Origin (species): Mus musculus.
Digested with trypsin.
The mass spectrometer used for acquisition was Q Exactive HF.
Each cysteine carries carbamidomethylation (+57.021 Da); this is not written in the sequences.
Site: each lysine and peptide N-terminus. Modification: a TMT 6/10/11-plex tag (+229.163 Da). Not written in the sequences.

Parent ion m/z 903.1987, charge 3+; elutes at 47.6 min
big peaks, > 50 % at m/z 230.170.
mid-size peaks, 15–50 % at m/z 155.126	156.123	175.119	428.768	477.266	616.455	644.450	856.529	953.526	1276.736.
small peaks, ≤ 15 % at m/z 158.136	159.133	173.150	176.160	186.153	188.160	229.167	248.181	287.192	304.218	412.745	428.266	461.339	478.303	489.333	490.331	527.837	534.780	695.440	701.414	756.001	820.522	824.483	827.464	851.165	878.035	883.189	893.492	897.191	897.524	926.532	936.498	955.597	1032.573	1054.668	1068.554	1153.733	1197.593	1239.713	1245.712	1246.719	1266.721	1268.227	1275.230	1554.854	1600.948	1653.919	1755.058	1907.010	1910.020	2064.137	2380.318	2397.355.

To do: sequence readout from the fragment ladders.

From precursor m/z 903.1987 and charge 3+, the neutral mass comes to 2706.574 Da.

y series, read from the C-terminus, beginning at water plus a proton (19.018):
y1 175.119: +156.101 = R
y3 695.440: +520.321 = tentatively K(+229.16) + Y, order unknown
y4 824.483: +129.043 = E
y5 953.526: +129.043 = E
y6 1068.554: +115.028 = D
y7 1197.593: +129.039 = E
y8 1554.854: +357.261 = K(+229.16)
y9 1653.919: +99.065 = V
y? 2064.137: +410.218 = a gap that this step does not resolve
From: last y ion; to: whole peptide (MH+); difference: 643.44 = tentatively G + K(+229.16), after taking off the terminal +229.16, order unknown

Take a proton (1.007) as the start and read the b series from the N-terminus:
b1 287.192: +286.185 = G with the terminal +229.16
b2 644.450: +357.258 = K(+229.16)
b4 856.529: +212.079 = tentatively D + P, order unknown
b5 955.597: +99.068 = V
b6 1054.668: +99.071 = V
b7 1153.733: +99.065 = V
b? 1755.058: +601.325 = a gap that this step does not resolve

Reading, N- to C-terminus: GK{212.079}VVVKEDEE{520.321}R (unresolved stretches are given as masses).

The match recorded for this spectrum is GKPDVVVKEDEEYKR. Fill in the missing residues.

The gap of 212.079 is PD, calculated 212.080.
The gap of 520.321 is YK(+229.16), calculated 520.321.
The whole peptide comes to 2706.573 Da, against 2706.574 measured.

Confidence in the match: almost certain
Marked peaks: 175.119: y1+, 695.440: y3+, 824.483: y4+, 412.745: y4++, 953.526: y5+, 477.266: y5++, 1068.554: y6+, 534.780: y6++, 1197.593: y7+, 1554.854: y8+, 1653.919: y9+, 827.464: y9++, 926.532: y11++, 2064.137: y13+, 1032.573: y13++, 287.192: b1+, 644.450: b2+, 856.529: b4+, 428.768: b4++, 955.597: b5+, 478.303: b5++, 1054.668: b6+, 527.837: b6++, 1153.733: b7+, 756.001: b8++, 820.522: b9++, 1755.058: b10+, 878.035: b10++, 936.498: y5-NH3+, 616.455: a2+, 897.191: precursor-H2O+++, 897.524: precursor-NH3+++, 230.170: tag ion